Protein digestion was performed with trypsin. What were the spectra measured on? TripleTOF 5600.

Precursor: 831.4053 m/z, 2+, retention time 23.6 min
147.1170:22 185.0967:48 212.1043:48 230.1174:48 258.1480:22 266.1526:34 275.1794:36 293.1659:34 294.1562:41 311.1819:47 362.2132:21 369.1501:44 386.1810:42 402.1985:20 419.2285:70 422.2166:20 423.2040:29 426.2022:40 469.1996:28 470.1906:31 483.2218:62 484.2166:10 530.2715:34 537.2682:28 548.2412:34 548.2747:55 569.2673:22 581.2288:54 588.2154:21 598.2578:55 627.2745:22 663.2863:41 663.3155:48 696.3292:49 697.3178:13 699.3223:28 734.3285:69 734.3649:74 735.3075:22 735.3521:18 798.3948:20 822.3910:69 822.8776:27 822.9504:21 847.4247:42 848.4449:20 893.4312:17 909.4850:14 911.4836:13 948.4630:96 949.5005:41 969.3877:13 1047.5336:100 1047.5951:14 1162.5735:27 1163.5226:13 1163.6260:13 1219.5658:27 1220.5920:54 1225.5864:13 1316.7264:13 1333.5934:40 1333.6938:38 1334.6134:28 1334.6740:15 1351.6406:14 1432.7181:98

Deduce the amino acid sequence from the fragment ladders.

The precursor ion at m/z 831.4053 carries charge 2+, so its neutral mass is 1660.796 Da.

Reading the y ions from the C-terminus, with water plus a proton (19.018) as the start:
y1 147.1170: +128.0992 = K
y2 275.1794: +128.0624 = Q
y3 362.2132: +87.0338 = S
y4 419.2285: +57.0153 = G
y5 548.2747: +129.0462 = E
y6 663.2863: +115.0116 = D
y7 734.3285: +71.0422 = A
y8 847.4247: +113.0962 = L/I
y9 948.4630: +101.0383 = T
y10 1047.5336: +99.0706 = V
y11 1162.5735: +115.0399 = D
y 1432.7181: +270.1446 = a mass that would fit N + R
Between the last y ion and the whole peptide (MH+): 229.09 = a mass that would fit D + N

Sequence with mass gaps: [229.09 Da][270.1446 Da]DVTLADEGSQK. Mass does not tell L from I, so L stands for either.

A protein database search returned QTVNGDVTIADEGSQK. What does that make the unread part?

Gap 229.09 -> QT (229.106)
Gap 270.1446 -> VNG (270.133)
The whole peptide comes to 1660.790 Da, against 1660.796 measured.

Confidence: high, 99%
Ion assignments: 1047.5336 (y10), 1432.7181 (y14), 948.4630 (y9), 419.2285 (y4), 822.3910 (precursor-H2O^2), 734.3285 (y7), 483.2218 (b5-NH3), 548.2747 (y5), 598.2578 (b6-NH3), 696.3292 (b7-H2O), 230.1174 (b2), 212.1043 (b2-H2O), 311.1819 (b3-H2O), 847.4247 (y8), 663.2863 (y6), 426.2022 (b4-NH3), 1333.5934 (y13), 275.1794 (y2), 530.2715 (y5-H2O), 1334.6134 (y13+i), 1219.5658 (y12), 822.8776 (precursor-NH3^2), 1162.5735 (y11), 147.1170 (y1), 258.1480 (y2-NH3), 362.2132 (y3), 402.1985 (y4-NH3), 798.3948 (b8-NH3), 911.4836 (b9-NH3), 1225.5864 (b12-H2O), 697.3178 (b7-NH3), 484.2166 (b5-NH3+i)